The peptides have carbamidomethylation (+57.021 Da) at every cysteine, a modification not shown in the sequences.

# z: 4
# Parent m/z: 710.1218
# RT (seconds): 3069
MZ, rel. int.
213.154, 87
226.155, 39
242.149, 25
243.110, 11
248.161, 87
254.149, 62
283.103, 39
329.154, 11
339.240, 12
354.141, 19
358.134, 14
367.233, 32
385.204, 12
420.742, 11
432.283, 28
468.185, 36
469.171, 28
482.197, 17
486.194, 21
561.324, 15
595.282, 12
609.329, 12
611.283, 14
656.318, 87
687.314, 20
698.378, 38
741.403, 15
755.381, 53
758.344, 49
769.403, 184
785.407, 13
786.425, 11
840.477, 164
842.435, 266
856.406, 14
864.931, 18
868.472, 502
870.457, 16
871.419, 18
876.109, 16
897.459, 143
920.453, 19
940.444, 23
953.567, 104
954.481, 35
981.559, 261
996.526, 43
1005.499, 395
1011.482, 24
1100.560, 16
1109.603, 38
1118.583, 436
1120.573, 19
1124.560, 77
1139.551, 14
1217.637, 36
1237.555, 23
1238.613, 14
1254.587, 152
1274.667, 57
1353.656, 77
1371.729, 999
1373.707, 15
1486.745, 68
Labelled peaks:
248.16: y2 +TK
432.28: y4 +AI
561.32: y5 +E
698.38: y6 +H
785.41: y7 +S
842.44: y8 +G
1005.50: y9 +Y
1118.58: y10 +L
1217.64: y11 +V
609.33: y11++
1274.67: y12 +G
1371.73: y13 +P
1486.75: y14 +D
864.93: y17++ +GNA
1100.56: y21++
385.20: b4
769.40: b7 +RPM
868.47: b8 +V
981.56: b9 +I
1109.60: b10 +Q
856.41: y17-NH3++
920.45: y18-NH3++
741.40: a7
840.48: a8
242.15: int(IQ)
243.11: int(GNA)
254.15: int(PGV)
329.15: int(GDR)
354.14: int(SHE)
358.13: int(GNAD)
367.23: int(PGVL)
Possible sequences:
1) IVGDRPMVIQGNADPGVLYGSHEAITK (prob. 0.99)
Mods: none
Molecular formula: C124H201N35O39S
Monoisotopic mass: 2836.4542 Da
Mass error: +1.4 ppm
Share of listed intensity explained: 74%
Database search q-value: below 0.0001
Observed mass: 2836.458 Da
Order not fixed by the main ion series: I1-D4, R5-P6, G11-A13, A24-I25, T26-K27

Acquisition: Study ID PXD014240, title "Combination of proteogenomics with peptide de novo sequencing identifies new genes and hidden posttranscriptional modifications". The specimen is from Sordaria macrospora. Sample details: strain: R19027 (wild type); genotype: wild type; genome: PRJNA391581; material: mycelium; time: 7 days; medium: BMM liquid medium; method: trypsin digestion, pH 8. Protease for the digest: trypsin.